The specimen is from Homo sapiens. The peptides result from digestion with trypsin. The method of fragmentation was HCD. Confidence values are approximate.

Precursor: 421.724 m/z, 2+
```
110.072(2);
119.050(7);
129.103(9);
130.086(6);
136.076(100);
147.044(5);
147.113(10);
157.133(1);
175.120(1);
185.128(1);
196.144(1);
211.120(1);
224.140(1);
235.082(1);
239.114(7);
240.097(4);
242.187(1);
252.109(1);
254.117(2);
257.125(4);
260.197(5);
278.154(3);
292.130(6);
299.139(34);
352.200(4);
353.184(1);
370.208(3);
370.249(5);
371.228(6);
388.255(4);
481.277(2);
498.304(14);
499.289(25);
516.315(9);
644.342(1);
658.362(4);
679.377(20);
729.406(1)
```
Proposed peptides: {"YYQQLK": "medium", "YYQQIK": "very low"}
The I/L forms fit the peaks equally well.
Measured neutral mass: 841.433 Da
Ion assignments, taking the likeliest candidate: 147.113: y1, 260.197: y2, 388.255: y3, 516.315: y4, 679.377: y5, 129.103: y1-H2O, 130.086: y1-NH3, 242.187: y2-H2O, 371.228: y3-NH3, 498.304: y4-H2O, 499.289: y4-NH3, 299.139: a2, 257.125: internal QQ, 292.130: internal YQ, 370.208: internal QQL, 136.076: immonium Y